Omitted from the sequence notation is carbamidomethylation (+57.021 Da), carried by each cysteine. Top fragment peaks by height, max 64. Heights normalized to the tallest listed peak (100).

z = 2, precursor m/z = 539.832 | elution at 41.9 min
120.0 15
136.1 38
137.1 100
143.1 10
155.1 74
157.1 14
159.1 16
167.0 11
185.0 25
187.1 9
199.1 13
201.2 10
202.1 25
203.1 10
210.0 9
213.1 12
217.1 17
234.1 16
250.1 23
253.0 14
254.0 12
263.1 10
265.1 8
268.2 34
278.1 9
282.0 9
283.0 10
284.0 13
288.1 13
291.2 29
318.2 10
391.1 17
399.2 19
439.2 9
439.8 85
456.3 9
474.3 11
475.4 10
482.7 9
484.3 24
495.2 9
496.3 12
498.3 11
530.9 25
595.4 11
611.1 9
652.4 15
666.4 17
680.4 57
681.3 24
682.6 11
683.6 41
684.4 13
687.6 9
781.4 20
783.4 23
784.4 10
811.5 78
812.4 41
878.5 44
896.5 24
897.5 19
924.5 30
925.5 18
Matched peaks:
  155.1 y1+
  268.2 y2+
  399.2 y3+
  498.3 y4+
  595.4 y5+
  484.3 b4+
  680.4 b6+
  811.5 b7+
  924.5 b8+
  137.1 y1-H2O+
  652.4 a6+
  530.9 precursor-H2O++
  120.0 imm F
  681.3 b6+ 13C
  812.4 b7+ 13C
  925.5 b8+ 13C
Likeliest peptide: R[Label:13C(6)15N(4)]IGFPVMIK[Label:13C(6)15N(2)] [near certain, 99%]
Modified residues: a heavy SILAC label on R1 and a heavy SILAC label on K9; Calculated monoisotopic mass: 1077.6488 Da; Source protein: Acetyl-CoA carboxylase (ACC1, Q00955); Position in protein: 244-252; Organism: Saccharomyces cerevisiae; Observed mass: 1077.649 Da; Stretches of unproven order: R1-F4

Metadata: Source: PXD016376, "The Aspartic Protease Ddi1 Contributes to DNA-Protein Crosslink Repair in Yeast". The sample was obtained from Saccharomyces cerevisiae. Sample details: material: chromatin fraction. Digestion: trypsin. Note that the data were acquired on Orbitrap Fusion with HCD fragmentation. Fragment m/z values are accurate only to about 0.5.